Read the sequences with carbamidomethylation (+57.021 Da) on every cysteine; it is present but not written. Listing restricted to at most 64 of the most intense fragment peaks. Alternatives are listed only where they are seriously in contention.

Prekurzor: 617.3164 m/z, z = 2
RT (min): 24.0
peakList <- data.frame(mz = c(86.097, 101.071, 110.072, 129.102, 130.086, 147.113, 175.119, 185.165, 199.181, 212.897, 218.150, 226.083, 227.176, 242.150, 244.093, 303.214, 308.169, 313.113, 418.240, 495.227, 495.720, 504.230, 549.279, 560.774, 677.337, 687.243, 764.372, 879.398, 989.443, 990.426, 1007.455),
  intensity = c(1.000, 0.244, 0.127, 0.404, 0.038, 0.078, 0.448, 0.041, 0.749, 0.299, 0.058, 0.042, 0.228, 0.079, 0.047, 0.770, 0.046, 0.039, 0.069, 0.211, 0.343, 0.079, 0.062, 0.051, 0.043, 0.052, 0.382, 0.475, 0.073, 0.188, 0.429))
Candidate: LLQDSQMDKR (confidence 99%)
Formula: C50H88N16O18S | Calculated monoisotopic mass: 1232.6183 Da | Error: -0.1 ppm | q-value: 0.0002 | Protein's organism: Dreissena polymorpha | Precursor neutral mass: 1232.618 Da | Order not shown by the fragments: none
Fragment assignments: 86.097 imm(L/I); 101.071 imm(Q); 175.119 y1; 199.181 a2; 227.176 b2; 242.150 int(LQ); 244.093 int(QD); 303.214 y2; 418.240 y3; 495.227 y8-18^2; 495.720 y8-17^2; 504.230 y8^2; 549.279 y4; 560.774 y9^2; 677.337 y5; 764.372 y6; 879.398 y7; 989.443 y8-18; 990.426 y8-17; 1007.455 y8

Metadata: This sample is of Dreissena polymorpha origin. Peptides were produced with trypsin as the protease. The instrument in this experiment was Q Exactive HF.